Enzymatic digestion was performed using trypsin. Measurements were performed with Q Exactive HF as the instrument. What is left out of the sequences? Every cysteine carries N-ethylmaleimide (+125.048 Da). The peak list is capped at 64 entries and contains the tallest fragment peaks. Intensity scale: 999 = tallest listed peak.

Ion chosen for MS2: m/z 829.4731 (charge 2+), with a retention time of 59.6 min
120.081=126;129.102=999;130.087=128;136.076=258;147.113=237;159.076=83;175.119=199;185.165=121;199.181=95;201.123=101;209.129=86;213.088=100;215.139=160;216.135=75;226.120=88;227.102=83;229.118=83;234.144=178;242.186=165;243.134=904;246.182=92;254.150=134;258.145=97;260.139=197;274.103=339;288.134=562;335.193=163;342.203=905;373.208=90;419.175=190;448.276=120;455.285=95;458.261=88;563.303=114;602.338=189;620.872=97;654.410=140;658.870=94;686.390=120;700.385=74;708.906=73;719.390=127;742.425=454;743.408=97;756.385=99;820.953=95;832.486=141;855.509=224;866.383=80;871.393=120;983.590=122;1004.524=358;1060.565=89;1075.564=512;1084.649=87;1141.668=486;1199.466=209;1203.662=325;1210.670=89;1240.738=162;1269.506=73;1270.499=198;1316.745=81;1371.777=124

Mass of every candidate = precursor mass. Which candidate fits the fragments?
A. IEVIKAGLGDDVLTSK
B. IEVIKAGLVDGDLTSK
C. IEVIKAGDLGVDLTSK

C = IEVIKAGDLGVDLTSK.

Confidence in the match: 99%
Peaks accounted for:
ion	m/z
y(1)-H2O	129.102
y(1)-NH3	130.087
y(1)	147.113
internal EV-CO	201.123
a(2)	215.139
y(2)-H2O	216.135
internal EV	229.118
y(2)	234.144
internal IK	242.186
b(2)	243.134
y(3)	335.193
b(3)	342.203
y(4)	448.276
b(4)	455.285
y(5)	563.303
y(12) 2+	602.338
b(6)	654.410
y(13) 2+	658.870
y(7)	719.390
parent-NH3 2+	820.953
y(8)	832.486
y(10)	1004.524
y(11)	1075.564
y(12)	1203.662
b(12)	1210.670
y(13)	1316.745